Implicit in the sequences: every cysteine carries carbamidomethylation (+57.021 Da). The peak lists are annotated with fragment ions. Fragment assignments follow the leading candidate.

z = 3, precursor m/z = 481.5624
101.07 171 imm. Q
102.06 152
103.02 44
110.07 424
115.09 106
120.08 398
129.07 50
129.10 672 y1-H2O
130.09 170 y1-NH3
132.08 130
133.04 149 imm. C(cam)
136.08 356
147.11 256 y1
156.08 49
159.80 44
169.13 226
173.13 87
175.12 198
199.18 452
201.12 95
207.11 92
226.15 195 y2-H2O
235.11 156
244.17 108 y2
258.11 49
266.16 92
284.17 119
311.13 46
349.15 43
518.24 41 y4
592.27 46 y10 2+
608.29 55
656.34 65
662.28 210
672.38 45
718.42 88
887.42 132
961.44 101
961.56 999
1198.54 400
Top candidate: KMTVTDQVNCPK + a sodium ion in place of a proton (+21.982 Da) (site open) (prob. 0.40) / another sequence or form (prob. 0.60)
Precursor neutral mass: 1441.665 Da

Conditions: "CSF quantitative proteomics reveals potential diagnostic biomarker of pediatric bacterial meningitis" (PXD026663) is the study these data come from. This one is from Homo sapiens. Recorded for this sample: material: cerebrospinal fluid. The sample was digested using trypsin. Instrument: Q Exactive. These are deconvoluted peaks, so an ion of higher charge, the precursor included, can appear at its 1+ m/z.